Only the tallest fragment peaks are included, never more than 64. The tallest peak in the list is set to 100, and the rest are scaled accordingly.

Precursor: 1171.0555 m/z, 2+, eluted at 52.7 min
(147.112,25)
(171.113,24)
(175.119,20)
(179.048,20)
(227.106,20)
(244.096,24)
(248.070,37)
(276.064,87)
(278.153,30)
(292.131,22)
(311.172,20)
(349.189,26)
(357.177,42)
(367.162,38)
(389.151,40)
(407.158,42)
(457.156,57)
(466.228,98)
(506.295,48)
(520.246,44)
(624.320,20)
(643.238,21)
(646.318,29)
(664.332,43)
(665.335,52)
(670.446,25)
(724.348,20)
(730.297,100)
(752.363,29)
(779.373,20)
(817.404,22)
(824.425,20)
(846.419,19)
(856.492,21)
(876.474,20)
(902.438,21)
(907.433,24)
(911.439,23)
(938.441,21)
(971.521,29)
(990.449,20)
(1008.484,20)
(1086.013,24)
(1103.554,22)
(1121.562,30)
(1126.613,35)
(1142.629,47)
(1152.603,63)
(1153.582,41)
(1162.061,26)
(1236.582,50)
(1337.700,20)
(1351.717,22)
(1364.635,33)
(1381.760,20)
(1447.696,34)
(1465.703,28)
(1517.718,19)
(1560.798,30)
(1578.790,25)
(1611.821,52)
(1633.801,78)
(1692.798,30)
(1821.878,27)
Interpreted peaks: y1 = 147.112, y2 = 278.153, y3 = 349.189, y5 = 624.320, y7 = 824.425, y12 = 1351.717, y14 = 1611.821, y19²⁺ = 1086.013, b2 = 171.113, b7 = 730.297, b14 = 1517.718, b4-H2O = 311.172, prec-H2O²⁺ = 1162.061
Sequences that fit:
- AVTGYTDPYTGQQISLFQAMK + a sodium ion in place of a proton (+21.982 Da) (site open), probability 40%
- EENVGLHQTLDQTLNELNC[Carbamidomethyl]I picked at isotope +1, probability 30%
- something unlisted, probability 30%

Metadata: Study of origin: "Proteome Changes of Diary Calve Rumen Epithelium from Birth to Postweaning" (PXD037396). The sample comes from Bos taurus. Conditions of this sample: strain: Holstein; material: rumen epithelium. Digestion enzyme: trypsin. Measured on Q Exactive HF (HCD).